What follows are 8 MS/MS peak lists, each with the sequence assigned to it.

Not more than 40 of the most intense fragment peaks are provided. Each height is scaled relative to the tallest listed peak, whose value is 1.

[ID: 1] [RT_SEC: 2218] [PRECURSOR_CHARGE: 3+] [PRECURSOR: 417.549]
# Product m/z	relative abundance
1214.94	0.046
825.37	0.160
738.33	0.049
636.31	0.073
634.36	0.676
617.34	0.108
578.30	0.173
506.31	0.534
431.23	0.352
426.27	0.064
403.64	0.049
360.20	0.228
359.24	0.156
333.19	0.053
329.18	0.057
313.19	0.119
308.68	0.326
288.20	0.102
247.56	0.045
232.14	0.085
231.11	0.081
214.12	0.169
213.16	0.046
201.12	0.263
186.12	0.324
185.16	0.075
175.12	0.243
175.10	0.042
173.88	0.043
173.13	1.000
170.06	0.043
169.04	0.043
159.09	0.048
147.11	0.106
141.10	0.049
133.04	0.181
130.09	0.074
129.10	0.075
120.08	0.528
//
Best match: NVVLSC(+57.02)FAQGR (near certain)
Formula: C53H87N17O16S
Source protein: Actin-related protein 4 (swsn-6, Q9N4N4)
Protein positions: 160-170
Protein's organism: Caenorhabditis elegans
Precursor neutral mass: 1249.625 Da
Residues the ladder does not order: N1-V2
Fragment matches:
| m/z | ion |
|---|---|
| 120.08 | immonium F |
| 133.04 | immonium C(cam) |
| 175.12 | y1 |
| 186.12 | a2 |
| 214.12 | b2 |
| 232.14 | y2 |
| 313.19 | b3 |
| 360.20 | y3 |
| 426.27 | b4 |
| 431.23 | y4 |
| 578.30 | y5 |
| 738.33 | y6 |
| 825.37 | y7 |

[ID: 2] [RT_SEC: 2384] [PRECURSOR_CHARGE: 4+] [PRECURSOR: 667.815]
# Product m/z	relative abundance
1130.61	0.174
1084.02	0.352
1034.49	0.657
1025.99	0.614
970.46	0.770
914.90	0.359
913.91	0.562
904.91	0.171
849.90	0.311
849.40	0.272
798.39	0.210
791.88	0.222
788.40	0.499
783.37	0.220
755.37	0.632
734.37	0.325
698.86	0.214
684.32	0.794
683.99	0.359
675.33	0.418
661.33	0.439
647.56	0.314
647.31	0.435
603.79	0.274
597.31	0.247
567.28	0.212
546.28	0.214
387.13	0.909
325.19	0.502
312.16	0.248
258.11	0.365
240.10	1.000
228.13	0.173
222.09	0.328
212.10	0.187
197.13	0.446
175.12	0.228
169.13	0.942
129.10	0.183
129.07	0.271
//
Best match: EQM(+15.99)PVQIEDDAHEDKVLEEIER (near certain)
Formula: C111H178N30O44S
Source protein: RNA polymerase II subunit A C-terminal domain phosphatase (fcp-1, Q95QG8)
Protein positions: 298-319
Protein's organism: Caenorhabditis elegans
Precursor neutral mass: 2667.231 Da
Residues the ladder does not order: E1-Q2, H12-E13, D14-V16, E19-E21
Fragment matches:
| m/z | ion |
|---|---|
| 169.13 | internal-PV-CO |
| 175.12 | y1 |
| 197.13 | internal-PV |
| 228.13 | internal-VQ |
| 240.10 | b2-H2O |
| 258.11 | b2 |
| 325.19 | internal-PVQ |
| 387.13 | b3-H2O |
| 546.28 | y4 |
| 647.31 | y16+++ |
| 675.33 | y5 |
| 698.86 | y11++ |
| 734.37 | y12++ |
| 755.37 | y19+++ |
| 783.37 | y13-NH3++ |
| 788.40 | y6 |
| 791.88 | y13++ |
| 849.40 | y14++ |
| 849.90 | y14++ iso1 |
| 904.91 | y15-H2O++ |
| 913.91 | y15++ |
| 970.46 | y16++ |
| 1025.99 | y17-NH3++ |
| 1034.49 | y17++ |
| 1084.02 | y18++ |
| 1130.61 | y9 |

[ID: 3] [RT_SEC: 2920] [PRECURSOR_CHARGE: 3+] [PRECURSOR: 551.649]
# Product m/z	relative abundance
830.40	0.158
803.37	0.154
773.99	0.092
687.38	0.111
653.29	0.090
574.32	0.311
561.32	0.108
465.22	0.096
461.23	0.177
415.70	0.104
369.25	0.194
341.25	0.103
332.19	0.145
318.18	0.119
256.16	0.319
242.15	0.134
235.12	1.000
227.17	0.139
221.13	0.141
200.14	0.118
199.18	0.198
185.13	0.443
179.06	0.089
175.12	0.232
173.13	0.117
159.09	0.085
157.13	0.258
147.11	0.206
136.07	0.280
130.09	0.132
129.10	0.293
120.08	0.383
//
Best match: IAAIIQAGNNLIENAK (very likely)
Formula: C72H125N21O23
Source protein: Spectrin alpha chain (spc-1, Q21408)
Protein positions: 1568-1583
Protein's organism: Caenorhabditis elegans
Precursor neutral mass: 1651.925 Da
Residues the ladder does not order: I1-A2, I5-L11, N14-A15
Fragment matches:
| m/z | ion |
|---|---|
| 129.10 | y1-H2O |
| 130.09 | y1-NH3 |
| 147.11 | y1 |
| 157.13 | a2 |
| 185.13 | b2 |
| 200.14 | y2-H2O |
| 256.16 | b3 |
| 332.19 | y3 |
| 341.25 | a4 |
| 369.25 | b4 |
| 461.23 | y4 |
| 574.32 | y5 |

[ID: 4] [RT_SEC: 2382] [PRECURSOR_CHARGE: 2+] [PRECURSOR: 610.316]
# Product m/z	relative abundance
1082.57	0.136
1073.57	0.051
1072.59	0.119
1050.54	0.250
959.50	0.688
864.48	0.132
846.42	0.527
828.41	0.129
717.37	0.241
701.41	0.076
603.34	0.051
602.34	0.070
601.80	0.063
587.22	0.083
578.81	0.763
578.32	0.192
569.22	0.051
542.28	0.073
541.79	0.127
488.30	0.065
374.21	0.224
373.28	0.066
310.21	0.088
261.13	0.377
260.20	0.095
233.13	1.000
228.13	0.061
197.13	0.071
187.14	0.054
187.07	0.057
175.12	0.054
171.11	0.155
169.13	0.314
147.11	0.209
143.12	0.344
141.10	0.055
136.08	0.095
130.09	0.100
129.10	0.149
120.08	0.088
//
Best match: M(+15.99)LLENDDLLK (near certain)
Formula: C52H90N12O19S
Source protein: F-actin-capping protein subunit alpha (cap-1, P34685)
Protein positions: 34-43
Protein's organism: Caenorhabditis elegans
Precursor neutral mass: 1218.617 Da
Residues the ladder does not order: none
Fragment matches:
| m/z | ion |
|---|---|
| 129.10 | y1-H2O |
| 130.09 | y1-NH3 |
| 147.11 | y1 |
| 197.13 | b2-CH4SO |
| 233.13 | a2 |
| 260.20 | y2 |
| 261.13 | b2 |
| 310.21 | b3-CH4SO |
| 373.28 | y3 |
| 374.21 | b3 |
| 488.30 | y4 |
| 578.32 | precursor-CH4SO++ |
| 601.80 | precursor-NH3++ |
| 603.34 | y5 |
| 717.37 | y6 |
| 828.41 | y7-H2O |
| 846.42 | y7 |
| 959.50 | y8 |
| 1072.59 | y9 |

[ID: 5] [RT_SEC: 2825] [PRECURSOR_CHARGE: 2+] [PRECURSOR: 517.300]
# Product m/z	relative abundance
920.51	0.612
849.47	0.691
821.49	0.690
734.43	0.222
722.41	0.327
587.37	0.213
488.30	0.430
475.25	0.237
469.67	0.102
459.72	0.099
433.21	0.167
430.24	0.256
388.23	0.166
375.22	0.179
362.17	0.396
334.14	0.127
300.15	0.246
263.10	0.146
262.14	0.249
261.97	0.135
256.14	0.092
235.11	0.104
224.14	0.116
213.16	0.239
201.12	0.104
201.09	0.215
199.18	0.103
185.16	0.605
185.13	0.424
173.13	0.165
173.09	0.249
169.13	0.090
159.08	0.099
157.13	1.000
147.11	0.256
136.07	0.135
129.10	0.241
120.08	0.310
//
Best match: LADFVLIDK (near certain)
Formula: C49H80N10O14
Source protein: N-acetylglucosamine-6-phosphate deacetylase (F59B2.3, P34480)
Protein positions: 391-399
Protein's organism: Caenorhabditis elegans
Precursor neutral mass: 1032.585 Da
Residues the ladder does not order: none
Fragment matches:
| m/z | ion |
|---|---|
| 120.08 | immonium F |
| 129.10 | y1-H2O |
| 147.11 | y1 |
| 157.13 | a2 |
| 185.13 | b2 |
| 185.16 | internal-VL-CO |
| 213.16 | internal-VL |
| 235.11 | internal-DF-CO |
| 262.14 | y2 |
| 263.10 | internal-DF |
| 300.15 | b3 |
| 334.14 | internal-ADF |
| 362.17 | internal-DFV |
| 375.22 | y3 |
| 433.21 | internal-ADFV |
| 475.25 | internal-DFVL |
| 488.30 | y4 |
| 587.37 | y5 |
| 734.43 | y6 |
| 849.47 | y7 |
| 920.51 | y8 |

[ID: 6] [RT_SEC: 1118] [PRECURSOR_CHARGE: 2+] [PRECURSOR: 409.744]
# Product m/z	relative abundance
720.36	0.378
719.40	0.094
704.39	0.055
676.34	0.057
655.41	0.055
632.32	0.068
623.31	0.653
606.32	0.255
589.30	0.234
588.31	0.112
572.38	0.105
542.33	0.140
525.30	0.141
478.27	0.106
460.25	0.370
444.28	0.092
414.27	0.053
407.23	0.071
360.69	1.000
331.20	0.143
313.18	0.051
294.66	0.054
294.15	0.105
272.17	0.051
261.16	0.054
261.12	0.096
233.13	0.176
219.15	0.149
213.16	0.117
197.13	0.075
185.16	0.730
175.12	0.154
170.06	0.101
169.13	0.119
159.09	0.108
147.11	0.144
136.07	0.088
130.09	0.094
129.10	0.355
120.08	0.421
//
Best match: VIQALM(+15.99)K (near certain)
Formula: C36H67N9O10S
Source protein: Structural maintenance of chromosomes protein 4 (smc-4, Q20060)
Protein positions: 605-611
Protein's organism: Caenorhabditis elegans
Precursor neutral mass: 817.473 Da
Residues the ladder does not order: none
Fragment matches:
| m/z | ion |
|---|---|
| 129.10 | y1-H2O |
| 130.09 | y1-NH3 |
| 147.11 | y1 |
| 185.16 | a2 |
| 213.16 | b2 |
| 294.15 | y2 |
| 313.18 | internal-IQA |
| 407.23 | y3 |
| 414.27 | y4-CH4SO |
| 478.27 | y4 |
| 542.33 | y5-CH4SO |
| 589.30 | y5-NH3 |
| 606.32 | y5 |
| 655.41 | y6-CH4SO |
| 719.40 | y6 |

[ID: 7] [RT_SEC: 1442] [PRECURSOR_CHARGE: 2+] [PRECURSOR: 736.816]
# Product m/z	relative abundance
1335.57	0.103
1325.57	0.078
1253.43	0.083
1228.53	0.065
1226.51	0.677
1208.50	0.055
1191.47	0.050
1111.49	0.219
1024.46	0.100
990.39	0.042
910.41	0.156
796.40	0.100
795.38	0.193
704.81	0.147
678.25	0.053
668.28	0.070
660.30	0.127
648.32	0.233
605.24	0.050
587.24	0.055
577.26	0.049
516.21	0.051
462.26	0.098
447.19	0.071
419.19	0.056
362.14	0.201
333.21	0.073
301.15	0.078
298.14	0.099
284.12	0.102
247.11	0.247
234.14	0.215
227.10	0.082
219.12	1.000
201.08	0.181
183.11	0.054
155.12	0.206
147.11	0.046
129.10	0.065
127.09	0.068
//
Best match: M(+15.99)VDSNDFGEEVSK (near certain)
Formula: C60H93N15O26S
Source protein: ATP-dependent RNA helicase glh-4 (glh-4, O76743)
Protein positions: 902-914
Protein's organism: Caenorhabditis elegans
Precursor neutral mass: 1471.617 Da
Residues the ladder does not order: G8-E9
Fragment matches:
| m/z | ion |
|---|---|
| 129.10 | y1-H2O |
| 147.11 | y1 |
| 183.11 | b2-CH4SO |
| 219.12 | a2 |
| 234.14 | y2 |
| 247.11 | b2 |
| 298.14 | b3-CH4SO |
| 333.21 | y3 |
| 362.14 | b3 |
| 462.26 | y4 |
| 605.24 | y11-NH3++ |
| 648.32 | y6 |
| 678.25 | b6 |
| 704.81 | precursor-CH4SO++ |
| 795.38 | y7 |
| 910.41 | y8 |
| 1024.46 | y9 |
| 1111.49 | y10 |
| 1208.50 | y11-H2O |
| 1226.51 | y11 |
| 1325.57 | y12 |

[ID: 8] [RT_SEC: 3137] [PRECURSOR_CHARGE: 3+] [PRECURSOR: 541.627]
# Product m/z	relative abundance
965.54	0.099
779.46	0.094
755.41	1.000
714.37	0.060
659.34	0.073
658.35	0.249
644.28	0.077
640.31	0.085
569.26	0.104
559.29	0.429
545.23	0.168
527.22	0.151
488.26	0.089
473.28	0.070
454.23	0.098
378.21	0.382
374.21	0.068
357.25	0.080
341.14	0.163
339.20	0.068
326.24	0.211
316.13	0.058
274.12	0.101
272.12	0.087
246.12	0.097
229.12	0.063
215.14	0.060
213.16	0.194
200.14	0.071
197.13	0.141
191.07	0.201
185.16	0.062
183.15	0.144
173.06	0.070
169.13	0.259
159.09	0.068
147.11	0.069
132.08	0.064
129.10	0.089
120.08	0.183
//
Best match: SWEAALPIPVANQAR (near certain)
Formula: C73H115N21O21
Source protein: Rab3 GTPase-activating protein catalytic subunit (rbg-1, Q93538)
Protein positions: 678-692
Protein's organism: Caenorhabditis elegans
Precursor neutral mass: 1621.859 Da
Residues the ladder does not order: S1-W2, E3-A5, P7-I8, P9-V10, Q13-R15
Fragment matches:
| m/z | ion |
|---|---|
| 159.09 | immonium W |
| 169.13 | internal-PV-CO |
| 197.13 | internal-PV |
| 246.12 | a2 |
| 272.12 | internal-EAA |
| 274.12 | b2 |
| 316.13 | internal-WE |
| 374.21 | y3 |
| 378.21 | y7++ |
| 488.26 | y4 |
| 527.22 | b5-H2O |
| 545.23 | b5 |
| 559.29 | y5 |
| 640.31 | b6-H2O |
| 755.41 | y7 |
| 965.54 | y9 |

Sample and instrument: The sample is from Caenorhabditis elegans. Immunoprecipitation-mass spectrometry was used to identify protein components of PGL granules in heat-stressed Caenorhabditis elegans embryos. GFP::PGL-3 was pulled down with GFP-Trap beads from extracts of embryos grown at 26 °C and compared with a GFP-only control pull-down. Embryo extracts incubated with GFP-Trap beads, washed, boiled in SDS buffer, SDS-PAGE and in-gel digestion; nanoLC (C18, 73-min gradient) on Orbitrap Exploris 480 with FAIMS Pro (CV -45/-65), DDA, label-free quantification. Conditions of this sample: material: embryos; treatment: heat stress (26 °C); extract: GFP-Trap immunoprecipitation. Enzymatic digestion was performed using trypsin. Recorded with HCD fragmentation (instrument: Orbitrap Exploris 480).